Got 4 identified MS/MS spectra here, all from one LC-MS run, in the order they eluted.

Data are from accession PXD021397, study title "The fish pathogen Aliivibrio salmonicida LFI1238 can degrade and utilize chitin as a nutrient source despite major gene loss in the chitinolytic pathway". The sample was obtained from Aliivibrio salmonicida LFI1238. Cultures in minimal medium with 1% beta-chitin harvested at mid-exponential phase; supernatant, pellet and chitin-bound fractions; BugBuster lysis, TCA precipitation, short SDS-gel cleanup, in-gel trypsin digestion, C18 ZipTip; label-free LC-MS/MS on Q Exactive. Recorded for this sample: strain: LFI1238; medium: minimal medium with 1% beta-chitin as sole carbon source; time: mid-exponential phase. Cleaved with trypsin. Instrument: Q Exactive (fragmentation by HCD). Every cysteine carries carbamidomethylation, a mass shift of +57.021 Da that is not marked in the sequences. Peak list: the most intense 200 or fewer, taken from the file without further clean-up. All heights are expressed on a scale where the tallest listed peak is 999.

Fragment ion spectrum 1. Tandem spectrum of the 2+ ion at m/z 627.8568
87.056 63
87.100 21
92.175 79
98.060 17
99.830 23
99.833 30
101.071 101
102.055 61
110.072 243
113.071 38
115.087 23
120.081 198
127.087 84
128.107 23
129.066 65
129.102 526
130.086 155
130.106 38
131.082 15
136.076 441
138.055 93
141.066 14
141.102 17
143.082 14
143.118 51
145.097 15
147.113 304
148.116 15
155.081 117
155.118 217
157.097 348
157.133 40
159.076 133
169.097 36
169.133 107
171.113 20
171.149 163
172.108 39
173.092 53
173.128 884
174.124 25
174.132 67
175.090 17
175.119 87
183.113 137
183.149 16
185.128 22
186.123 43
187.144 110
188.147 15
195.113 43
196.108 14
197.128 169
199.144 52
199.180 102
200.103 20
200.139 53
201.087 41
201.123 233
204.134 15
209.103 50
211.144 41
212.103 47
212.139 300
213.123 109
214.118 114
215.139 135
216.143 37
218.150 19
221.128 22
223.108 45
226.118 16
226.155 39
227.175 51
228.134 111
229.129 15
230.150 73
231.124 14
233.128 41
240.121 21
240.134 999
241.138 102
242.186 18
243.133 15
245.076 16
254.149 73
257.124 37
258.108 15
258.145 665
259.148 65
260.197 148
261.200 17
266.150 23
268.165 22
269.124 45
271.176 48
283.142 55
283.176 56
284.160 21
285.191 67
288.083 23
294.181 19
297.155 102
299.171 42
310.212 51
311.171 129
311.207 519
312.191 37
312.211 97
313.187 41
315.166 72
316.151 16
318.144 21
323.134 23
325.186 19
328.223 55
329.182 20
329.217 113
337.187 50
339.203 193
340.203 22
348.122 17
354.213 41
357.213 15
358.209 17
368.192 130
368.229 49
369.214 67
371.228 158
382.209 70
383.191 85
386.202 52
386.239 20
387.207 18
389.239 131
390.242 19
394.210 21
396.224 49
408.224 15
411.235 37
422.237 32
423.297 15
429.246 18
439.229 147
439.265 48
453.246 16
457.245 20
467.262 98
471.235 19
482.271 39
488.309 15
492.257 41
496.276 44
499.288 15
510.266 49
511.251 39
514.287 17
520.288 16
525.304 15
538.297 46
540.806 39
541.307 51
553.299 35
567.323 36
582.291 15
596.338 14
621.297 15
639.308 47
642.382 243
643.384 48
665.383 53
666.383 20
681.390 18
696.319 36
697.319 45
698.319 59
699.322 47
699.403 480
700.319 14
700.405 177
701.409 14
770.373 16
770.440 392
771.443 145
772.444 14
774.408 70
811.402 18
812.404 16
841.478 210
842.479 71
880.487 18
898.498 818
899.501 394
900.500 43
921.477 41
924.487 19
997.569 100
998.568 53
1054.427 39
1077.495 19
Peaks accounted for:
147.113 → y1
260.197 → y2
389.239 → y3
488.309 → y4
642.382 → y6
699.403 → y7
770.440 → y8
841.478 → y9
898.498 → y10
997.569 → y11
499.288 → y11++
157.097 → b2
258.145 → b3
357.213 → b4
130.086 → y1-NH3
242.186 → y2-H2O
371.228 → y3-H2O
681.390 → y7-H2O
880.487 → y10-H2O
540.806 → y12-H2O++
240.134 → b3-H2O
339.203 → b4-H2O
396.224 → b5-H2O
467.262 → b6-H2O
538.297 → b7-H2O
129.102 → a2
230.150 → a3
329.217 → a4
101.071 → internal-GA-CO
115.087 → internal-AA-CO
127.087 → internal-GP-CO
129.066 → internal-GA
131.082 → internal-GT-CO
141.066 → internal-GT-H2O
143.082 → internal-AA
155.081 → internal-GP
159.076 → internal-GT
173.128 → internal-TV-CO
183.113 → internal-TV-H2O
200.103 → internal-GAA
201.123 → internal-TV
212.103 → internal-GPG
215.139 → internal-EL-CO
226.118 → internal-AGP
228.134 → internal-VGA
243.133 → internal-EL
254.149 → internal-PGV
257.124 → internal-GAAG
283.142 → internal-AGPG
297.155 → internal-AAGP
299.171 → internal-VGAA
311.171 → internal-GPGV
315.166 → internal-GTVG
329.182 → internal-TVGA
383.191 → internal-PGVE
496.276 → internal-PGVEL
102.055 → immonium E
130.106 → a2 iso1
148.116 → y1 iso1
174.132 → internal-TV-CO iso1
216.143 → internal-EL-CO iso1
241.138 → b3-H2O iso1
259.148 → b3 iso1
261.200 → y2 iso1
340.203 → b4-H2O iso1
390.242 → y3 iso1
541.307 → y12-H2O++ iso1
643.384 → y6 iso1
700.405 → y7 iso1
701.409 → y7 iso2
771.443 → y8 iso1
772.444 → y8 iso2
842.479 → y9 iso1
899.501 → y10 iso1
900.500 → y10 iso2
998.568 → y11 iso1
Proposed peptide: VGTVGAAGPGVELK (99%)
PTMs: none
Matched intensity: 61%
Residues whose order the peaks leave open: V1-G2, P9-G10

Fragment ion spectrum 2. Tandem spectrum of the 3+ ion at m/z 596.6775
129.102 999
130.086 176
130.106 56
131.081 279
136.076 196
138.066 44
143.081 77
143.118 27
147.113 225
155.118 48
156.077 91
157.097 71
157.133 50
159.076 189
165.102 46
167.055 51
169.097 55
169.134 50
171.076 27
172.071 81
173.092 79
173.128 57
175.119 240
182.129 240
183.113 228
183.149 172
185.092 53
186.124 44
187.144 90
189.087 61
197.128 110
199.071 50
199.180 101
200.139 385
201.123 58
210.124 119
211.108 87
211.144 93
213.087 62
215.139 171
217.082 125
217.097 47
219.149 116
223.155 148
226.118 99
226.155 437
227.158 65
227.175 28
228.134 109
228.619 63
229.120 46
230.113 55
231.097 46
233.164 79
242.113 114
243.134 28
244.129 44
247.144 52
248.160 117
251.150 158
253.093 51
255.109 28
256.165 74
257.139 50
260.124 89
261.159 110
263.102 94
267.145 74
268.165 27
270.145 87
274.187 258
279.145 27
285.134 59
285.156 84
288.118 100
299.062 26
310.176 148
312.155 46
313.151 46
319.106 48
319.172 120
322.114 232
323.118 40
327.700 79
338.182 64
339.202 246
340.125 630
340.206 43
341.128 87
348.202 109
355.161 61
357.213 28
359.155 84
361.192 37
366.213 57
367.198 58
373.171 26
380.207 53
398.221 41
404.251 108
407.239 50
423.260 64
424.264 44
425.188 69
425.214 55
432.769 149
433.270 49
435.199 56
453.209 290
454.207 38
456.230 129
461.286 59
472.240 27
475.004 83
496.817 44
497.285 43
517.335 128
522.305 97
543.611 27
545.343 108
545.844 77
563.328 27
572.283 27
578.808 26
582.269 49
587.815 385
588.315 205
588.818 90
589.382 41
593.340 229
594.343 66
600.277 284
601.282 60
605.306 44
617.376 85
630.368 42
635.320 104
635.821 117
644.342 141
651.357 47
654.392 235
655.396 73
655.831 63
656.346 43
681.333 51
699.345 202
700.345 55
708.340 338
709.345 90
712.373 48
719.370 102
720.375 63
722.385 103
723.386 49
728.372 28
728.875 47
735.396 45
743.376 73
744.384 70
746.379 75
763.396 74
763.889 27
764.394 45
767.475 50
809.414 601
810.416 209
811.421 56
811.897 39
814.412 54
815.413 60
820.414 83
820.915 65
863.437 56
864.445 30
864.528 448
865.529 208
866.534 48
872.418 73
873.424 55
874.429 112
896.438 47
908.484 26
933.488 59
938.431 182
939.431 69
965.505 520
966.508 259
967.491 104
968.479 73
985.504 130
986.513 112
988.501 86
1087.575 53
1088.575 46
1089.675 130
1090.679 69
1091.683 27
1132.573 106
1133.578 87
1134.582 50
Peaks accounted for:
147.113 → y1
248.160 → y2
404.251 → y4
517.335 → y5
654.392 → y6
327.700 → y6++
767.475 → y7
864.528 → y8
432.769 → y8++
496.817 → y9++
1089.675 → y10
545.343 → y10++
340.125 → b3
453.209 → b4
600.277 → b5
699.345 → b6
129.102 → y1-H2O
130.086 → y1-NH3
322.114 → b3-H2O
435.199 → b4-H2O
582.269 → b5-H2O
681.333 → b6-H2O
425.214 → a4
572.283 → a5
348.202 → internal-PIH
398.221 → internal-HIF
407.239 → internal-HIGV
461.286 → internal-PIHI
497.285 → internal-HIFV
617.376 → internal-PIHIGV
130.106 → y1-H2O iso1
323.118 → b3-H2O iso1
341.128 → b3 iso1
433.270 → y8++ iso1
545.844 → y10++ iso1
601.282 → b5 iso1
655.396 → y6 iso1
700.345 → b6 iso1
865.529 → y8 iso1
866.534 → y8 iso2
1090.679 → y10 iso1
1091.683 → y10 iso2
Proposed peptide: SDHIFVPKPIHIGVTK (99%)
PTMs: none
Matched intensity: 29%
Residues whose order the peaks leave open: S1-H3, G13-V14
Apparently also in the isolation window: SATASVHFLESSLHGSR, 3+, precursor 595.97. Ions: b2 159.076, y1 175.119, b3 260.124, y3 319.172, y4 456.230, y6 656.346, y7 743.376, y8 872.418, y9 985.504, y10 1132.573

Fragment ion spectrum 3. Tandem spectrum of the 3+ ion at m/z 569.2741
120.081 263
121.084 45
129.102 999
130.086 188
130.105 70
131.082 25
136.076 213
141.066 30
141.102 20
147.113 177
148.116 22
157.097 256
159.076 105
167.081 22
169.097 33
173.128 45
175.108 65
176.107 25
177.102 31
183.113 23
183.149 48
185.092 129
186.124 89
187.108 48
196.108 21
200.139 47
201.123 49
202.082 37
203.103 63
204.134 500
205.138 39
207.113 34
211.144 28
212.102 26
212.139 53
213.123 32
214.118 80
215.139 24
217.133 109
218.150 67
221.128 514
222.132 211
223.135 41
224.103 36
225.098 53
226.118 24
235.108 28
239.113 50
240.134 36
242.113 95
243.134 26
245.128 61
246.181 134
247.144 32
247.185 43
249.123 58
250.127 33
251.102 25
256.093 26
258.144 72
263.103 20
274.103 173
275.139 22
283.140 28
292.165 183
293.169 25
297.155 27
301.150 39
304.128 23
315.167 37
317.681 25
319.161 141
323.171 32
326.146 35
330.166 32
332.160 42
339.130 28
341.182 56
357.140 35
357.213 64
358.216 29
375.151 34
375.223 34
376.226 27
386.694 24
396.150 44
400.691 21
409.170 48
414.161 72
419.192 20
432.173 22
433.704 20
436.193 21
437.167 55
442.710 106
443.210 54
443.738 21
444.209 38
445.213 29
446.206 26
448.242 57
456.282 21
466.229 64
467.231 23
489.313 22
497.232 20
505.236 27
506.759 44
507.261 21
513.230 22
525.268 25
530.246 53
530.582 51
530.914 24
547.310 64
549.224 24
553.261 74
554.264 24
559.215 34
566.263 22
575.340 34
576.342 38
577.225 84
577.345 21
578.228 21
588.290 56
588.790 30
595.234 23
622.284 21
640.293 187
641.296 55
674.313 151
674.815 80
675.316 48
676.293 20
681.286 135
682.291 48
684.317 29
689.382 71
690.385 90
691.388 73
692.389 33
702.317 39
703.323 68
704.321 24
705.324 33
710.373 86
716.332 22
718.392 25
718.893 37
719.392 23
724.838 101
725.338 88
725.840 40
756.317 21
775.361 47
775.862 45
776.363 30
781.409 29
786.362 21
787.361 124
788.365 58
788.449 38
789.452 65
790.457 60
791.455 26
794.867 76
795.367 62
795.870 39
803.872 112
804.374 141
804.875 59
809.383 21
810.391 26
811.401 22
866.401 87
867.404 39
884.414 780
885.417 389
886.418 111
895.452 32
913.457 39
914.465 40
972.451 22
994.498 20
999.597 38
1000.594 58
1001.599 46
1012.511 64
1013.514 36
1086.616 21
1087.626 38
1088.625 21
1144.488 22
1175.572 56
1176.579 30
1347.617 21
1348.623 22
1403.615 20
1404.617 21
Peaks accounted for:
147.113 → y1
204.134 → y2
319.161 → y3
466.229 → y4
553.261 → y5
640.293 → y6
787.361 → y7
884.414 → y8
442.710 → y8++
1012.511 → y9
506.759 → y9++
1175.572 → y10
588.290 → y10++
1347.617 → y12
674.313 → y12++
724.838 → y13++
775.361 → y14++
803.872 → y15++
157.097 → b2
258.144 → b3
130.086 → y1-NH3
186.124 → y2-H2O
187.108 → y2-NH3
301.150 → y3-H2O
622.284 → y6-H2O
866.401 → y8-H2O
433.704 → y8-H2O++
994.498 → y9-H2O
794.867 → y15-H2O++
240.134 → b3-H2O
341.182 → b4-H2O
513.230 → b6-H2O
676.293 → b7-H2O
129.102 → a2
131.082 → internal-GT-CO
141.066 → internal-GT-H2O
159.076 → internal-GT
175.108 → internal-TT-CO
185.092 → internal-TT-H2O
203.103 → internal-TT
207.113 → internal-FS-CO
217.133 → internal-PF-CO
235.108 → internal-FS
245.128 → internal-PF
256.093 → internal-TGD-H2O
263.103 → internal-FD
274.103 → internal-TGD
292.165 → internal-YK
332.160 → internal-PFS
375.151 → internal-TTGD
419.192 → internal-PFSS
437.167 → internal-TGDY
566.263 → internal-PFSSF
681.286 → internal-PFSSFD
120.081 → immonium F
136.076 → immonium Y
121.084 → immonium F iso1
130.105 → a2 iso1
148.116 → y1 iso1
205.138 → y2 iso1
293.169 → internal-YK iso1
443.210 → y8++ iso1
467.231 → y4 iso1
507.261 → y9++ iso1
554.264 → y5 iso1
588.790 → y10++ iso1
641.296 → y6 iso1
674.815 → y12++ iso1
675.316 → y12++ iso2
682.291 → internal-PFSSFD iso1
725.338 → y13++ iso1
725.840 → y13++ iso2
775.862 → y14++ iso1
776.363 → y14++ iso2
788.365 → y7 iso1
795.367 → y15-H2O++ iso1
795.870 → y15-H2O++ iso2
804.374 → y15++ iso1
804.875 → y15++ iso2
867.404 → y8-H2O iso1
885.417 → y8 iso1
886.418 → y8 iso2
1013.514 → y9 iso1
1176.579 → y10 iso1
1348.623 → y12 iso1
Proposed peptide: VGTTGDYKPFSSFDGK (99%)
PTMs: none
Matched intensity: 63%
Residues whose order the peaks leave open: G5-D6

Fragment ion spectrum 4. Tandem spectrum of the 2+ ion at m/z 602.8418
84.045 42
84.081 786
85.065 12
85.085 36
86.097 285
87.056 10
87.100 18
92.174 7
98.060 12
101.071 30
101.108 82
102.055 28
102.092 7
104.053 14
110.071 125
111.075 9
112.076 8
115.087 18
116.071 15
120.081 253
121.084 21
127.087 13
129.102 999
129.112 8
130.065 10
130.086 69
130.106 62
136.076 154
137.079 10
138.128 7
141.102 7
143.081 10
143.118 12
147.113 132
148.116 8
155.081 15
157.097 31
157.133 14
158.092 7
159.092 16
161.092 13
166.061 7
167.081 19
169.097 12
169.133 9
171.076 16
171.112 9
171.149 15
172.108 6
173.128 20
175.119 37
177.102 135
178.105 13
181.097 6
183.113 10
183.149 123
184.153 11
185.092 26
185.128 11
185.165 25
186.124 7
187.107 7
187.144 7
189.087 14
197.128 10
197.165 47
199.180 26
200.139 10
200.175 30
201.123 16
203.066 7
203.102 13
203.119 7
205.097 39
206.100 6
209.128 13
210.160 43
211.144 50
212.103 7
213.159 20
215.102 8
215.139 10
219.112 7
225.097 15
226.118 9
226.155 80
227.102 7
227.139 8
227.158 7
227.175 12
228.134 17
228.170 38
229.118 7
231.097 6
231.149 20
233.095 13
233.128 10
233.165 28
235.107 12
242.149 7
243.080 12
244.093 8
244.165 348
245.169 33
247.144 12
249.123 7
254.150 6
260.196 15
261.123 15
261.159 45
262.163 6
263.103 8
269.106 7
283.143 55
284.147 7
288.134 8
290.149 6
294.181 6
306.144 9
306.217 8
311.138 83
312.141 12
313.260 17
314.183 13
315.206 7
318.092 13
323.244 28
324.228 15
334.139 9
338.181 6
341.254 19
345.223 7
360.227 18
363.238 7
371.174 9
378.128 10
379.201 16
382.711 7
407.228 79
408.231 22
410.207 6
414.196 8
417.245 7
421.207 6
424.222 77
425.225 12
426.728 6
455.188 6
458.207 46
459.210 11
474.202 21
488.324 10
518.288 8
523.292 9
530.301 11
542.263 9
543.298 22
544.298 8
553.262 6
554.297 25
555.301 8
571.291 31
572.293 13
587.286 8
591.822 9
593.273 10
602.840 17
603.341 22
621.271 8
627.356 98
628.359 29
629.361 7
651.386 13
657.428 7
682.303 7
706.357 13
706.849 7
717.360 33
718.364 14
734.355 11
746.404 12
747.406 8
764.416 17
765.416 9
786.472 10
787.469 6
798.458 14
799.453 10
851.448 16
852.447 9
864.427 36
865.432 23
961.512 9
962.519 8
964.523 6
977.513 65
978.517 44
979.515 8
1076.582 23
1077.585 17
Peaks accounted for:
147.113 → y1
244.165 → y2
407.228 → y3
554.297 → y4
717.360 → y5
864.427 → y6
977.513 → y7
1076.582 → y8
228.170 → b2
341.254 → b3
488.324 → b4
651.386 → b5
798.458 → b6
961.512 → b7
129.102 → y1-H2O
130.086 → y1-NH3
226.155 → y2-H2O
227.139 → y2-NH3
210.160 → b2-H2O
211.144 → b2-NH3
323.244 → b3-H2O
324.228 → b3-NH3
101.108 → a1
200.175 → a2
313.260 → a3
602.840 → prec++
360.227 → internal-VLF
424.222 → internal-LFY
458.207 → internal-FYF
474.202 → internal-YFY
523.292 → internal-VLFY
571.291 → internal-LFYF
621.271 → internal-FYFY
84.081 → immonium K-NH3
86.097 → immonium L/I
120.081 → immonium F
136.076 → immonium Y
85.085 → immonium K-NH3 iso1
87.100 → immonium L/I iso1
121.084 → immonium F iso1
137.079 → immonium Y iso1
148.116 → y1 iso1
227.158 → y2-H2O iso1
245.169 → y2 iso1
408.231 → y3 iso1
425.225 → internal-LFY iso1
459.210 → internal-FYF iso1
555.301 → y4 iso1
572.293 → internal-LFYF iso1
603.341 → prec++ iso1
718.364 → y5 iso1
865.432 → y6 iso1
962.519 → b7 iso1
978.517 → y7 iso1
979.515 → y7 iso2
1077.585 → y8 iso1
Proposed peptide: KVLFYFYPK (99%)
PTMs: none
Matched intensity: 65%
Residues whose order the peaks leave open: none
Apparently also in the isolation window: GFTSDDFALSHPGGALGR, 3+, precursor 602.29. Ions: y1 175.119, b2 205.097, b3 306.144, y3 345.223, y6 530.301, y7 627.356, y8 764.416, y9 851.448